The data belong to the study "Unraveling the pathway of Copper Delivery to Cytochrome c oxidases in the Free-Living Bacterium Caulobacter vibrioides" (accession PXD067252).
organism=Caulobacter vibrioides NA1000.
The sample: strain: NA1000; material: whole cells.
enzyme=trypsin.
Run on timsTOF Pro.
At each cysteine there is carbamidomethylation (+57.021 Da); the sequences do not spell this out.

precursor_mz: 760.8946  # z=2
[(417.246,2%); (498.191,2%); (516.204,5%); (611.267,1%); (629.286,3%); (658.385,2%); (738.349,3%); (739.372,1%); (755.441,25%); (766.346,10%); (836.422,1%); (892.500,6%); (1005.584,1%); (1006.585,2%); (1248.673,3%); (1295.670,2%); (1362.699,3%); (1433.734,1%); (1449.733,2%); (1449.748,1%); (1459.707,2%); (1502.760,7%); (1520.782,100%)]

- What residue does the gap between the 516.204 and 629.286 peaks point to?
  A difference of 113.082 is observed; it matches leucine or isoleucine (L/I), residue mass 113.084.

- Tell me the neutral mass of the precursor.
  1519.775 Da, the result of (m/z minus 1.00728) times 2.

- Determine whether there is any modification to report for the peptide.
  No, there is none to report.

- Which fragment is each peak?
  y3 417.246, y5 658.385, y6 755.441, y7 892.500, y8 1005.584, y10 1248.673, y11 1362.699, y12 1449.748, b5 516.204, b6 629.286, b7 766.346, b5-H2O 498.191, a7 738.349, p 1520.782

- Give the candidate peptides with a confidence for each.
  ASNQDLHPQILER
Conf.: very high